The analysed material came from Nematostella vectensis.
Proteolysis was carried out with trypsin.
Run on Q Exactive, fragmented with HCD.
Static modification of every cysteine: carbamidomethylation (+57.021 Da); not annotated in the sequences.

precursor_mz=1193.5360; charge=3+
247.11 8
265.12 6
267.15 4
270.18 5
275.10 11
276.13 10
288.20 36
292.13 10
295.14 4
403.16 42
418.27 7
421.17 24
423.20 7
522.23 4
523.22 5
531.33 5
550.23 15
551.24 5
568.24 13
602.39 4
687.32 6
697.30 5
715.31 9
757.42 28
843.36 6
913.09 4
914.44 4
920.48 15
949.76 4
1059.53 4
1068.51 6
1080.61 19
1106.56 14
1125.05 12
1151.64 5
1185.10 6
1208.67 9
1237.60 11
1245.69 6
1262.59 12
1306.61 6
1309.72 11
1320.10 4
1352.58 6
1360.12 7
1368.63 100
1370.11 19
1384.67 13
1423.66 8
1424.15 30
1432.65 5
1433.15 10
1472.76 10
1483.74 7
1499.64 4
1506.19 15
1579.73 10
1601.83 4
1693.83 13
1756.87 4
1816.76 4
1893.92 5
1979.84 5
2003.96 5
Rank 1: EYQFFQPDCDLGGGAHCIVFMWYPEKDLR
Certainty: very strong, 99%
Next best: none
PTMs: only the fixed ones | Elemental formula: C163H228N40O46S3 | Calculated monoisotopic mass: 3577.5894 Da | Precursor error: -0.9 ppm | Intensity explained: 75% | Cleavages seen: 18 of 28 | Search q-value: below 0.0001 | Protein: TCTP domain-containing protein (NEMVEDRAFT_v1g132059, A7SUA9) | Location: 94-122 | Measured neutral mass: 3577.586 Da | Order not fixed by the main ion series: E1-Q3, C9-D10, G12-A15, C17-I18, P24-E25, K26-D27, L28-R29
Explained peaks: y(23)++ (1368.63), b(3)-H2O (403.16), y(2) (288.20), y(24)-NH3++ (1424.15), y(6) (757.42), b(3) (421.17), y(7) (920.48), b(4)-H2O (550.23), y(25)++ (1506.19), y(8) (1106.56), b(4) (568.24), y(10) (1384.67), y(21)++ (1262.59), y(19)++ (1125.05), b(2)-H2O (275.10), y(9) (1237.60), int YQ (292.13), int QF (276.13), y(24)++ M+1 (1433.15), y(26)++ (1579.73), b(5) (715.31), y(24)-H2O++ (1423.66), y(11) (1483.74), int QFF (423.20), y(23)-NH3++ (1360.12), a(2) (265.12), y(18)++ (1068.51), b(6) (843.36), a(5) (687.32), y(4) (531.33), y(24)++ (1432.65), y(16)-H2O (2003.96), y(14) (1893.92), b(5)-H2O (697.30), y(13) (1756.87), int FF (295.14), y(22)++ (1320.10), int FF-CO (267.15)